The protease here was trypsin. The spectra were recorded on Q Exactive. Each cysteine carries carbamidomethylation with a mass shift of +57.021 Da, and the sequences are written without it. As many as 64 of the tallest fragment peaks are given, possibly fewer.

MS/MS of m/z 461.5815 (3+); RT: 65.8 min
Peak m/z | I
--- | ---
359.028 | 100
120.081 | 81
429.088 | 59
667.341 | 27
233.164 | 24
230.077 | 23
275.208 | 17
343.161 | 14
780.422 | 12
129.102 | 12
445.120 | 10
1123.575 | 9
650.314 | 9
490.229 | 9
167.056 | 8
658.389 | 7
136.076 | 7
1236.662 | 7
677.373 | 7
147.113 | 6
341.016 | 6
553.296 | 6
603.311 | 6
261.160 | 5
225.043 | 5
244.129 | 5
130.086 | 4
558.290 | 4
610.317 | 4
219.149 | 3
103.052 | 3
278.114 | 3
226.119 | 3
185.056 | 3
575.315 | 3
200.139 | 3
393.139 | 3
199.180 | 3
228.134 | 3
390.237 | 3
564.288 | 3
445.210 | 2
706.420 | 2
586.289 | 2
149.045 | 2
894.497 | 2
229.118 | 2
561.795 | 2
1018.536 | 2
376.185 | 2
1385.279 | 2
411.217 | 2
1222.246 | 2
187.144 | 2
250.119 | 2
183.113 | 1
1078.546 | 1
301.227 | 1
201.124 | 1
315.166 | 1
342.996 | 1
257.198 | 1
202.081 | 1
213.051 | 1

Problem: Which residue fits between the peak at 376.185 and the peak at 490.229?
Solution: Observed 114.044, residue mass 114.043, matched to asparagine (N).

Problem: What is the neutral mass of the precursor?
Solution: Applying (m/z − 1.00728) × 3 yields 1381.723 Da.

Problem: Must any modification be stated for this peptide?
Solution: No reportable modification.

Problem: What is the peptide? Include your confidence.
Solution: FLDNLINYDKK
Chance of being right: 99%
Also possible: none

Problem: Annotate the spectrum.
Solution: 120.081 (Imm-F), 667.341 (y5), 233.164 (a2), 275.208 (y2), 343.161 (internal LDN), 780.422 (y6), 129.102 (y1-18), 650.314 (y5-17), 490.229 (b4), 136.076 (Imm-Y), 147.113 (y1), 553.296 (y4), 603.311 (b5), 261.160 (b2), 130.086 (y1-17), 575.315 (a5), 393.139 (internal NYD), 390.237 (y3), 586.289 (b5-17), 561.795 (y9(2+)), 376.185 (b3), 257.198 (y2-18)

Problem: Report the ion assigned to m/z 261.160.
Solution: m/z 261.160 is labelled b2, which refers to the first 2 residues (FL), charge 1+.